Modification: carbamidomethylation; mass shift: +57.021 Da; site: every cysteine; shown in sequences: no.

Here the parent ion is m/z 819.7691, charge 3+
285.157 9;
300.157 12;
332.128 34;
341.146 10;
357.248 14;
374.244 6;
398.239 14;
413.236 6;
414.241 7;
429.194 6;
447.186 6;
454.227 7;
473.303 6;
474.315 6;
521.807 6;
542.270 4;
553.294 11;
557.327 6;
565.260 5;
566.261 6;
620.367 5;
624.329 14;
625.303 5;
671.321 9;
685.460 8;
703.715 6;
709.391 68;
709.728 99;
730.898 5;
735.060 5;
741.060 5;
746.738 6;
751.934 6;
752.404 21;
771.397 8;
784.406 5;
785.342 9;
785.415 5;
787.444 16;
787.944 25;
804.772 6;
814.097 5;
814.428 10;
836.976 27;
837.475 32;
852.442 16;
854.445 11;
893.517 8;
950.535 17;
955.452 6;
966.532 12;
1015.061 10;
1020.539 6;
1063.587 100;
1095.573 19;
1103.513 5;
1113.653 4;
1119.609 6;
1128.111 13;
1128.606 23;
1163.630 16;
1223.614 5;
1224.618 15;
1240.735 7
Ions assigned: 357.248 is y3 +PLK, 685.460 is y6 +SKL, 521.807 is y9 2+ +DLE, 1113.653 is y10 +A, 557.327 is y10 2+, 751.934 is y13 2+ +FLE, 787.444 is y14 2+ +A, 836.976 is y15 2+ +V, 893.517 is y16 2+ +I, 950.535 is y17 2+ +N, 1015.061 is y18 2+ +E, 1063.587 is y19 2+ +P, 709.391 is y19 3+, 1128.111 is y20 2+ +E, 752.404 is y20 3+, 1163.630 is y21 2+ +A, 332.128 is b3 +MAE, 785.342 is b7, 955.452 is b9 +VA, 1119.609 is y20-NH3 2+, 814.097 is prec-NH3 3+, 300.157 is int(ADL), 341.146 is int(PEN), 398.239 is int(NIVA), 429.194 is int(LEAD), 454.227 is int(PENI), 553.294 is int(PENIV), 624.329 is int(PENIVA), 709.728 is y19 3+ 13C, 787.944 is y14 2+ 13C, 814.428 is prec-NH3 3+ 13C, 837.475 is y15 2+ 13C, 1128.606 is y20 2+ 13C
Match: MAEPENIVAFLEADLESKLPLK
Match confidence: very high, 99%
Not ruled out: none found
Chemical formula: C111H181N25O35S
Monoisotopic mass: 2456.2873 Da
Precursor mass error: -0.7 ppm
Backbone bonds with an ion: 13 of 21
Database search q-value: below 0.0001
Stretches of unproven order: F10-E12, D14-E16, S17-L19, P20-K22

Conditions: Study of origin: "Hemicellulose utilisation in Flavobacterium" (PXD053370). Sample from Flavobacterium sp. F52. Experimental condition: material: whole cells; medium: minimal A medium with glucose. Proteins were proteolysed with trypsin. The instrument in this experiment was Orbitrap Fusion.